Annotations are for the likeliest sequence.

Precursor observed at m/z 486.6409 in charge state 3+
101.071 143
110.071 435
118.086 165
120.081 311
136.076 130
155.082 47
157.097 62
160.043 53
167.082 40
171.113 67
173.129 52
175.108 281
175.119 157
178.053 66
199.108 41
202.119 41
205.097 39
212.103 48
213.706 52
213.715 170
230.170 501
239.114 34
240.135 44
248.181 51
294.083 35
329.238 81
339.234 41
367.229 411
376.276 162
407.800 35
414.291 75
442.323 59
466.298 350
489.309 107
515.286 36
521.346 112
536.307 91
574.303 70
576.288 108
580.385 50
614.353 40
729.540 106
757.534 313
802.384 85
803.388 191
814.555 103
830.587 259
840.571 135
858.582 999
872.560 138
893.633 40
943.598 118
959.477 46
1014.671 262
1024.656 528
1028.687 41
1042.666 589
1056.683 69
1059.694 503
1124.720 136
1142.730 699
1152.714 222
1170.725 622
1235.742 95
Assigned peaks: [(118.086, "y1 +V"), (175.108, "y2 +G"), (757.534, "b3 +(tmt)-K(tmt)GL"), (858.582, "b4 +T"), (1042.666, "b6 +PS"), (1170.725, "b7 +Q"), (157.097, "y2-H2O"), (840.571, "b4-H2O"), (1024.656, "b6-H2O"), (1152.714, "b7-H2O"), (729.540, "a3"), (830.587, "a4"), (1014.671, "a6"), (1142.730, "a7"), (101.071, "imm. Q"), (230.170, "whole tag")]
Candidate peptides:
* (tmt)-K(tmt)GLTPSQIGV 99%
Formula: C60[13C]8H118N14[15N]2O18
Calculated monoisotopic mass: 1456.9019 Da
Precursor error: -0.7 ppm
Share of listed intensity explained: 53%
Cleavages seen: 6 of 9
Taxon: Homo sapiens
Cleavage: one end was not made by the enzyme
Order not fixed by the main ion series: K1-L3, P5-S6

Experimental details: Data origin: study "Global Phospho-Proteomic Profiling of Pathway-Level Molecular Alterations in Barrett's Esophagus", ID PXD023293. The specimen is from Homo sapiens. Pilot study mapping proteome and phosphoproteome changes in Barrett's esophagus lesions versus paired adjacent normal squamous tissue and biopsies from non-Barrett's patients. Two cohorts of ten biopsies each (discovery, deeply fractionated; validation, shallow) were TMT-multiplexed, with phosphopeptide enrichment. Proteolytic enzyme: trypsin. Spectra from Q Exactive HF-X. These are deconvoluted peaks, so an ion of higher charge, the precursor included, can appear at its 1+ m/z.